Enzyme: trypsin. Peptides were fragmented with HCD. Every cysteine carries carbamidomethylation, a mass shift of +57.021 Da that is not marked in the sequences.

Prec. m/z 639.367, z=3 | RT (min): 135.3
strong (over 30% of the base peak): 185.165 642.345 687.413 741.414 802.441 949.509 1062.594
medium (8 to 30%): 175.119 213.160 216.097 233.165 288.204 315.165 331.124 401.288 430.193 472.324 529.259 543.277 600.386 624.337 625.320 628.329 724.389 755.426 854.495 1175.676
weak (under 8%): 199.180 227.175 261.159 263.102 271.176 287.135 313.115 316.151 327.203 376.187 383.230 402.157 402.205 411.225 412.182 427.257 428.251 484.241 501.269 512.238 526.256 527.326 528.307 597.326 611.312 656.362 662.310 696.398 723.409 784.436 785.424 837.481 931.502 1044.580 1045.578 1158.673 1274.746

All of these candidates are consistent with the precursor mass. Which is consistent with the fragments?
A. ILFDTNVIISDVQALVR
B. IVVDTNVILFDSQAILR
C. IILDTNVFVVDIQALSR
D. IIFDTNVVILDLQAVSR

IVVDTNVILFDSQAILR, listed as B. b and y ion matches: 2 for A, 17 for B, 4 for C and 2 for D.

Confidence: confident
Marked peaks:
y8: 949.509
y9: 1062.594
y6: 687.413
y7: 802.441
b7: 741.414
b6: 642.345
a2: 185.165
b2: 213.160
y4: 472.324
int(VDTN): 430.193
y1: 175.119
y10: 1175.676
y3: 401.288
y2: 288.204
y5: 600.386
int(DTN): 331.124
int(TN): 216.097
b6-H2O: 624.337
b6-NH3: 625.320
b7-NH3: 724.389
int(LF-CO): 233.165
b8: 854.495
int(TNV): 315.165
int(FD): 263.102
int(TNVI): 428.251
int(NVI): 327.203
b7-H2O: 723.409
y8-H2O: 931.502
int(LFD): 376.187
int(IL): 227.175
int(SQA): 287.135
y7-H2O: 784.436
y9-H2O 13C: 1045.578
int(VDT): 316.151
b5: 528.307
y2-NH3: 271.176
b4: 427.257
int(IL-CO): 199.180
y9-H2O: 1044.580
int(DTN-H2O): 313.115
int(LF): 261.159
y11: 1274.746